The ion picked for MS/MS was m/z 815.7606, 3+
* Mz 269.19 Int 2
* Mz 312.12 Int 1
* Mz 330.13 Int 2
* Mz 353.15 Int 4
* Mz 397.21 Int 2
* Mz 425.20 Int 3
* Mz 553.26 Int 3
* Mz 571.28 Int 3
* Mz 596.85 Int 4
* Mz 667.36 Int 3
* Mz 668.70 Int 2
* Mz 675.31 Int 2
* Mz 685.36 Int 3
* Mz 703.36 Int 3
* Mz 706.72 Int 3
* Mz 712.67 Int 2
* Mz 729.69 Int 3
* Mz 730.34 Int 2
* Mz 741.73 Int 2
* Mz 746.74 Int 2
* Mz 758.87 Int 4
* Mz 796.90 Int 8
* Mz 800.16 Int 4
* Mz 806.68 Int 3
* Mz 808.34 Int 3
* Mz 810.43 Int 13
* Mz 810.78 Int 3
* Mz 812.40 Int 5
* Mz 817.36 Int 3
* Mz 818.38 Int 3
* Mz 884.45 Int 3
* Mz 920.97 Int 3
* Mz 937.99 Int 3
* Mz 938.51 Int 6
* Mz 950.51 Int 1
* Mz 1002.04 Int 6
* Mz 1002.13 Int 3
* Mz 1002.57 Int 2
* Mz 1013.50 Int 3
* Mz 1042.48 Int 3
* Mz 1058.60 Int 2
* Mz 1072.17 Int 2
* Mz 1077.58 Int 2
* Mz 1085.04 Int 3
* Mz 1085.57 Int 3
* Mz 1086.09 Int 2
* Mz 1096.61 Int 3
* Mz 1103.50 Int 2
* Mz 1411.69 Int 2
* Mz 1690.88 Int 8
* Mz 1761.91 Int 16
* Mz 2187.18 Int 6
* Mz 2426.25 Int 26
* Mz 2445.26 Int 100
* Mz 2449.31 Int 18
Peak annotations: 667.36 is y10^2, 1690.88 is y13 +VEE, 1761.91 is y14 +A, 937.99 is y15^2 +L, 1002.04 is y16^2 +Q, 2187.18 is y18 +AI, 330.13 is b3 +EEA, 810.43 is y6-NH3, 938.51 is y7-NH3, 1085.57 is y18-NH3^2, 312.12 is b3-H2O, 425.20 is b4-H2O, 553.26 is b5-H2O, 1085.04 is b18-NH3^2, 2445.26 is prec
Plausible peptides: {"EEAIQLAVEELHQQHSK[hydroxyisobutyryl]EIK": 0.35}
Precursor neutral mass: 2444.260 Da

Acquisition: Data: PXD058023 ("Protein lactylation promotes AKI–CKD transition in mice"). The sample comes from Mus musculus. Recorded for this sample: material: kidney. Protein digestion was performed with trypsin. The experiment used timsTOF Pro as its mass spectrometer. Where isotope peaks gave a fragment's charge, it was converted to its singly charged m/z.